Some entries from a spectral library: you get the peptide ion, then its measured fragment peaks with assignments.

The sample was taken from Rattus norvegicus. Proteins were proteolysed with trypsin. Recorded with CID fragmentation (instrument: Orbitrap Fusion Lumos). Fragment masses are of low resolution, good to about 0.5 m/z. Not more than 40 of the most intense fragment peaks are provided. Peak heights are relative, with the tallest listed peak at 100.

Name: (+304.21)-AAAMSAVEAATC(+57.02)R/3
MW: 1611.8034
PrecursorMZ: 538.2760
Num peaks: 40
335.24 25 y(2)
359.80 16
368.88 10
395.35 59
404.17 44 b(6)(2+) or y(7)(2+)
404.80 12
436.22 53 y(3)
437.22 12 y(3) isotope
451.38 17
453.72 91 b(7)(2+)
454.34 28
465.56 9
489.32 21
492.64 8
502.10 9
505.18 16
507.29 52 y(4)
508.28 14 y(4) isotope
517.61 9
518.55 100 b(8)(2+)
520.24 12
521.09 15
526.50 16
529.67 19
532.29 32 precursor-H2O(3+)
554.03 84 b(9)(2+)
560.26 11 y(5)-H2O
578.32 44 y(5)
579.31 9 y(5) isotope
589.32 59 b(10)(2+)
589.93 33
640.04 49 b(11)(2+)
649.36 9 b(4)
665.39 13
689.30 13
707.31 44 y(6)
708.38 13 y(6) isotope
718.50 8 b(5)-H2O
806.40 15 y(7)
807.51 26 b(6)
Confidence: 99%